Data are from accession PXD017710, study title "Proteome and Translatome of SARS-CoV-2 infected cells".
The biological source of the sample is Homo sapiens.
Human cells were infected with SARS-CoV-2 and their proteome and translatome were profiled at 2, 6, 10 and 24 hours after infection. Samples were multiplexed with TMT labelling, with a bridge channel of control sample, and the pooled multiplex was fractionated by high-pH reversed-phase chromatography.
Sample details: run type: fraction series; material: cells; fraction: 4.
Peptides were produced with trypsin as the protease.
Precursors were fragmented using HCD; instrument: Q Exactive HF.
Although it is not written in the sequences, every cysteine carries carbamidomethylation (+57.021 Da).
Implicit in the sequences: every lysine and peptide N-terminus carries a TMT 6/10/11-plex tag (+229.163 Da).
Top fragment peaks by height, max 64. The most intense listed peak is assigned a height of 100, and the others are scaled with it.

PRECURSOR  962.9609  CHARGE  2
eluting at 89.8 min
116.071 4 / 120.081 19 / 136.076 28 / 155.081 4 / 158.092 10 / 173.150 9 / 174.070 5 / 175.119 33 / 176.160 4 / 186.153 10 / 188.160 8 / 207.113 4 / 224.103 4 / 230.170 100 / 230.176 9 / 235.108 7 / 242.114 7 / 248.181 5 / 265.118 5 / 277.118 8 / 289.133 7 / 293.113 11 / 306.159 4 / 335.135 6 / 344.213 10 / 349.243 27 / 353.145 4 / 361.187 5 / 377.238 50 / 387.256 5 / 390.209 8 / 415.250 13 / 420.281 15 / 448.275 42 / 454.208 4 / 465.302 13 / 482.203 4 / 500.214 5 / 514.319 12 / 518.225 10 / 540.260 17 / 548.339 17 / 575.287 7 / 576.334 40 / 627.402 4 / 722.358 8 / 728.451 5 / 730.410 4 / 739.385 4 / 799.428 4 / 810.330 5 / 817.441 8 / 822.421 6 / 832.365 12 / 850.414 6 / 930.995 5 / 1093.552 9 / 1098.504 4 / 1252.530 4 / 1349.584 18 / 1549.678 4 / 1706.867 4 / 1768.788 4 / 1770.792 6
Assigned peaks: y1 +R 175.119; y2 +M 306.159; y4 +YA 540.260; y6 +YE 832.365; y10 1252.530; y11 +P 1349.584; b1 +F 377.238; b2 +A 448.275; b3 +Q 576.334; b5 +PG 730.410; b6 +S 817.441; b8 +FE 1093.552; y1-NH3 158.092; y2-NH3 289.133; b6-H2O 799.428; a1 349.243; a2 420.281; a3 548.339; internal PG 155.081; internal SF-CO 207.113; internal PGS-H2O 224.103; internal SF 235.108; internal PGS 242.114; internal EY-CO 265.118; internal FE 277.118; internal EY 293.113; internal PGSFE 518.225; imm. F 120.081; imm. Y 136.076; intact tag 230.170
Match: FAQPGSFEYEYAMR 0.99
Chemical formula: C86[13C]4H126N19[15N]O25S | Theoretical neutral mass: 1923.9028 Da | Mass error: +2.3 ppm | Intensity explained: 71% | Backbone bonds with an ion: 10 of 13 | Source protein: Non-POU domain-containing octamer-binding protein (NONO, Q15233) | Residues: 257-270 | Neutral mass: 1923.907 Da | Stretches of unproven order: F7-E8, Y9-E10, Y11-A12